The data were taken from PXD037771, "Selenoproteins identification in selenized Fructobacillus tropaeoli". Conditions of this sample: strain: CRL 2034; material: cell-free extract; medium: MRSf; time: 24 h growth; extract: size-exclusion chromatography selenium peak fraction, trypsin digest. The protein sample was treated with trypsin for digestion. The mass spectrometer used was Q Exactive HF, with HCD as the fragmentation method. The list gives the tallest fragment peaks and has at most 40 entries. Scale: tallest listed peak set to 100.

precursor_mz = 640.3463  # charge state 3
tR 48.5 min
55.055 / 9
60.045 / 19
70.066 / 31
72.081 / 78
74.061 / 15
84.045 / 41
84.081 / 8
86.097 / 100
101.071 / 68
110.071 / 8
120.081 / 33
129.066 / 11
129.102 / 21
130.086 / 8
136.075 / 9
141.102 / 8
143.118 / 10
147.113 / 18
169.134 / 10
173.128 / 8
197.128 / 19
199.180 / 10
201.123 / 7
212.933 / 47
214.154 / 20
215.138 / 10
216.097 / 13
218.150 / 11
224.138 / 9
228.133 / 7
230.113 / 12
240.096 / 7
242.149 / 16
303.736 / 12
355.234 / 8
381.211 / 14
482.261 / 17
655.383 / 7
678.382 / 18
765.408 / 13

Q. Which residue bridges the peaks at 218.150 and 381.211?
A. The residue matching the gap of 163.061 is tyrosine (Y), residue mass 163.063.

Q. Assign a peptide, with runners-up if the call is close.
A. QIITQASQQGVSPVTYAK
Certainty: 0.99
Competing matches: nothing close

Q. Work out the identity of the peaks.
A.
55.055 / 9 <unassigned>
60.045 / 19 <Imm-S>
70.066 / 31 <Imm-P>
72.081 / 78 <Imm-V>
74.061 / 15 <y1^2>
84.045 / 41 <Imm-Q-NH3>
84.081 / 8 <Imm-K-NH3>
86.097 / 100 <Imm-L/I>
101.071 / 68 <a1>
110.071 / 8 <unassigned>
120.081 / 33 <unassigned>
129.066 / 11 <unassigned>
129.102 / 21 <y1-H2O>
130.086 / 8 <y1-NH3>
136.075 / 9 <Imm-Y>
141.102 / 8 <unassigned>
143.118 / 10 <unassigned>
147.113 / 18 <y1>
169.134 / 10 <internal-PV-CO>
173.128 / 8 <unassigned>
197.128 / 19 <internal-PV>
199.180 / 10 <unassigned>
201.123 / 7 <y2-NH3>
212.933 / 47 <unassigned>
214.154 / 20 <a2>
215.138 / 10 <internal-IT>
216.097 / 13 <internal-SQ>
218.150 / 11 <y2>
224.138 / 9 <b2-H2O>
228.133 / 7 <unassigned>
230.113 / 12 <internal-TQ>
240.096 / 7 <unassigned>
242.149 / 16 <b2>
303.736 / 12 <unassigned>
355.234 / 8 <b3>
381.211 / 14 <y3>
482.261 / 17 <y4>
655.383 / 7 <b6>
678.382 / 18 <y6>
765.408 / 13 <y7>

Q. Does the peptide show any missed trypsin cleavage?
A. It has none.

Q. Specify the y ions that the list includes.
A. y1, y2, y3, y4, y6 and y7.